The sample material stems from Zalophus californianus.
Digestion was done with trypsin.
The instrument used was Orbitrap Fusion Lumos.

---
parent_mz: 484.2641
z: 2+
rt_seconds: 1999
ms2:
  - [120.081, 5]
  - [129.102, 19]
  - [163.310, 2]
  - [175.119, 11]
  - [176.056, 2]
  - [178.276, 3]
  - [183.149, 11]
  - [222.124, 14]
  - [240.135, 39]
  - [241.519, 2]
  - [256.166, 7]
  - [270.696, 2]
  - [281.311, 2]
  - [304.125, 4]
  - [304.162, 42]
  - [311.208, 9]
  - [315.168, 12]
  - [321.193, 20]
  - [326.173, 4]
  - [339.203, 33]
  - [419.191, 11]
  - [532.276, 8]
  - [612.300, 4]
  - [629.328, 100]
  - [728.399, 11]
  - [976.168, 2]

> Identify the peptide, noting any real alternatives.
[Gln->pyro-Glu]-QKVPIDER
P(correct): 99%

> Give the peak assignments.
m/z 175.12: y1
m/z 222.12: b2-H2O
m/z 240.14: b2
m/z 304.16: y2
m/z 311.21: a3
m/z 315.17: y5²⁺
m/z 321.19: b3-H2O
m/z 326.17: int(PID)
m/z 339.20: b3
m/z 419.19: y3
m/z 532.28: y4
m/z 612.30: y5-NH3
m/z 629.33: y5
m/z 728.40: y6

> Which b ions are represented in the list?
b2 and b3.

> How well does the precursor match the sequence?
Theoretical m/z = 484.2640, thus error = +0.2 ppm.

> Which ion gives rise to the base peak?
The ion at m/z 629.328 is y5, corresponding to the last 5 residues (PIDER), charge 1+.

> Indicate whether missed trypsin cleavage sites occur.
Yes, 1; the enzyme did not cut after K2.